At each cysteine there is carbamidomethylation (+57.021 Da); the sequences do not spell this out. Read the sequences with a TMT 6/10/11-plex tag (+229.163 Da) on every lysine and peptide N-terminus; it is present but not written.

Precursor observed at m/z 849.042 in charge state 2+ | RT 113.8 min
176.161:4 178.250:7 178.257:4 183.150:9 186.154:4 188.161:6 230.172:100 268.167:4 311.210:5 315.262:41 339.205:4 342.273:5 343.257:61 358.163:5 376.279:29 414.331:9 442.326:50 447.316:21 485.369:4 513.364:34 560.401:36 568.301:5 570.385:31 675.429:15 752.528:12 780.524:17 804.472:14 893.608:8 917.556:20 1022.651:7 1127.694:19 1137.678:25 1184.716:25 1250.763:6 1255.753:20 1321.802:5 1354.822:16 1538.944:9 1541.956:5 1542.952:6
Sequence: IVAGPILEDLAK (99%)
Molecular formula: C73[13C]8H139N15[15N]2O21 | Monoisotopic mass: 1696.0541 Da | Share of listed intensity explained: 91% | Bonds covered: 10 of 11 | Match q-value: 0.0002 | Species: Desulfitobacterium hafniense | Precursor neutral mass: 1696.069 Da
Fragment annotation:
* 230.172 = cleaved tag
* 343.257 = b1
* 442.326 = b2
* 315.262 = a1
* 560.401 = y3
* 513.364 = b3
* 570.385 = b4
* 376.279 = y1
* 1137.678 = b9
* 1184.716 = y9
* 447.316 = y2
* 917.556 = y6
* 1255.753 = y10
* 1127.694 = y8
* 780.524 = b6
* 1354.822 = y11
* 675.429 = y4
* 804.472 = y5
* 752.528 = a6
* 414.331 = a2
* 893.608 = b7
* 1022.651 = b8
* 1250.763 = b10
* 1321.802 = b11
* 568.301 = internal PILED
* 358.163 = internal LED
* 485.369 = a3
* 339.205 = internal AGPI
* 268.167 = internal GPI

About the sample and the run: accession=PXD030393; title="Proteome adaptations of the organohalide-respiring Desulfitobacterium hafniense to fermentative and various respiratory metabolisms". Sample species: Desulfitobacterium hafniense DCB-2. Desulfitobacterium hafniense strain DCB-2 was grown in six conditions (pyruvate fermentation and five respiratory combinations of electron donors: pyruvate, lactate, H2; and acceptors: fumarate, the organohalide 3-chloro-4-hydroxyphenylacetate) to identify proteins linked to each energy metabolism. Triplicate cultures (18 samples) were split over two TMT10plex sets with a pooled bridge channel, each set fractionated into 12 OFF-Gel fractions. Conditions of this sample: strain: DCB-2; material: cells; extract: OFF-Gel peptide fraction; fraction: 02. Digestion enzyme: trypsin. The spectra come from Orbitrap Fusion Lumos, and fragmentation was by HCD.